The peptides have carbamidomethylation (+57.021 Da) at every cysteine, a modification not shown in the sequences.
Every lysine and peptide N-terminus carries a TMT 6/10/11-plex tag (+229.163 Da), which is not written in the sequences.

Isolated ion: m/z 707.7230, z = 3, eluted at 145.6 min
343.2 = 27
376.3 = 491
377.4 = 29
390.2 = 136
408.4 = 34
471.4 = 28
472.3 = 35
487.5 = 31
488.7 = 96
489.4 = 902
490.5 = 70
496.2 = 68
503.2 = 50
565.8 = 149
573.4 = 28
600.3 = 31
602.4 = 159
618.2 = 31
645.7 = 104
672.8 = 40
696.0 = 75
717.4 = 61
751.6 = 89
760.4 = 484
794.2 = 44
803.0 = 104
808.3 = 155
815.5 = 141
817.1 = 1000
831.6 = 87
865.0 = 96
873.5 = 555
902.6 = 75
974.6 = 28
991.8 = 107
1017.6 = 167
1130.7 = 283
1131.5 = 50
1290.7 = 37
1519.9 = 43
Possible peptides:
* IETELSDICNDILK, 99%
PTMs: only the fixed ones | Molecular formula: C86[13C]8H159N19[15N]2O31S | Calculated monoisotopic mass: 2120.1441 Da | Backbone bonds with an ion: 12 of 13 | Organism: Paratrimastix pyriformis | Order not shown by the fragments: E4-L5
Matched peaks: b12^2+ (817.1); y2 (489.4); b13^2+ (873.5); y1 (376.3); b11^2+ (760.4); b8 (1130.7); b7 (1017.6); y3 (602.4); b12-H2O^2+ (808.3); b8^2+ (565.8); b5 (815.5); y6 (991.8); b9^2+ or y9-NH3^2+ (645.7); b11-H2O^2+ (751.6); y5 (831.6); b6 (902.6); y2 13C (490.5); y4 (717.4); b8 13C (1131.5); b11 (1519.9); b9 (1290.7); b2 (472.3); b5^2+ (408.4); y1 13C (377.4); y6-NH3 (974.6); y2-H2O (471.4); b3 (573.4); b1 (343.2)

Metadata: The analysed material came from Paratrimastix pyriformis. Conditions of this sample: material: cells; tmt channels: differential centrifugation subcellular fractions (LOPIT). Peptides were produced with trypsin as the protease. Mass spectrometer Orbitrap Fusion, fragmentation CID. Expect fragment mass errors of up to 0.5 m/z.